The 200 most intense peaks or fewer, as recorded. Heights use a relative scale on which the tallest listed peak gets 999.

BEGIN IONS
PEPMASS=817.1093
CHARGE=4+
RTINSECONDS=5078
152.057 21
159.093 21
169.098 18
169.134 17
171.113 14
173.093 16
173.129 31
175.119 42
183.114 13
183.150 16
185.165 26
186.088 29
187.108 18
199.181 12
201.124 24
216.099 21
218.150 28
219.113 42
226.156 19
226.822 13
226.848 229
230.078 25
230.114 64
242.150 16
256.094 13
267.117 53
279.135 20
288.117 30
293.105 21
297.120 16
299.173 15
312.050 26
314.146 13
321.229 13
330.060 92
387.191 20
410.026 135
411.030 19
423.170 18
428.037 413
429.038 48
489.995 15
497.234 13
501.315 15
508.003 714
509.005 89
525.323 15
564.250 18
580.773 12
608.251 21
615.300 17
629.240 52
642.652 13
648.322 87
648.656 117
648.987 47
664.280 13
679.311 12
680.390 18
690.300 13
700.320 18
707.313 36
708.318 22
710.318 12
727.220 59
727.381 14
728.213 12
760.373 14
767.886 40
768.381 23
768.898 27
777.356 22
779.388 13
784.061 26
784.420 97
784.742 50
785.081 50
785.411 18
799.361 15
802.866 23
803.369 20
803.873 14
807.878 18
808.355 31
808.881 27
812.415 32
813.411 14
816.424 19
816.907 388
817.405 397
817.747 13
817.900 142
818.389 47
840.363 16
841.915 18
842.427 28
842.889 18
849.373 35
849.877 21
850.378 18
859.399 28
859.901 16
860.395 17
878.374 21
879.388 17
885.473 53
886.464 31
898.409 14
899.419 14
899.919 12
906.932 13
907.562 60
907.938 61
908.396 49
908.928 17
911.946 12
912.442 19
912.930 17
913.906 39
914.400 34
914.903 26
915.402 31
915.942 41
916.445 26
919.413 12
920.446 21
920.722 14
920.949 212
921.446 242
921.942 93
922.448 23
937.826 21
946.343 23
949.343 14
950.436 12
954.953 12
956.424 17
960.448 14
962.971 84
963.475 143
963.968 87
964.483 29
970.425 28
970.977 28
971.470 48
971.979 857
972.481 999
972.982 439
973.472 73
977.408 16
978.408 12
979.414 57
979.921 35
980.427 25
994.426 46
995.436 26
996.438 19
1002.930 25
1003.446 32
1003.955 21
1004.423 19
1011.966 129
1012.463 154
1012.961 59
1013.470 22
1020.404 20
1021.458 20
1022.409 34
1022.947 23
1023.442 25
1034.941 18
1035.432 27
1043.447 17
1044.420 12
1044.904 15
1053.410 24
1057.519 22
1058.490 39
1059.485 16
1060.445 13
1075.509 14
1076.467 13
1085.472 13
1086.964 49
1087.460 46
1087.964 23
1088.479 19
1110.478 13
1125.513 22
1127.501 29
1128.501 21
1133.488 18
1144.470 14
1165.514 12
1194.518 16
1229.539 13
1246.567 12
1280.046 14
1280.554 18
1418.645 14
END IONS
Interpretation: YMQGQVTADVSQMAEDQHLLAAHC(+305.07)DAK [0.35] or anything else [0.65]
Interpreted peaks:
201.124: y2-NH3
218.150: y2
267.117: a2
423.170: b3
608.251: b5
690.300: b6-NH3
707.313: b6
708.318: b6 isotope
808.355: b7
878.374: y13(2+)
913.906: y14(2+)
949.343: y6
970.425: y15-H2O(2+)
977.408: b9-NH3
978.408: b9-NH3 isotope
979.414: y15(2+)
979.921: y15(2+) isotope
980.427: y15(2+) 2nd isotope
994.426: b9
995.436: b9 isotope
996.438: b9 2nd isotope
1020.404: y7
1034.941: y16-NH3(2+)
1043.447: y16(2+)
1075.509: b10-H2O
1076.467: b10-NH3
1086.964: y17(2+)
1087.460: y17(2+) isotope
1087.964: y17(2+) 2nd isotope
1127.501: y18-H2O(2+)
1133.488: y8
1229.539: y20(2+)
1246.567: y9
1280.046: y21(2+)
1280.554: y21(2+) isotope

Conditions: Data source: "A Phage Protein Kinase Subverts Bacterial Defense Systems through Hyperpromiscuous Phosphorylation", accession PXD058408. Source organism: Escherichia coli. Sample conditions: material: cells. Proteins were digested with trypsin. Fragmentation used: HCD.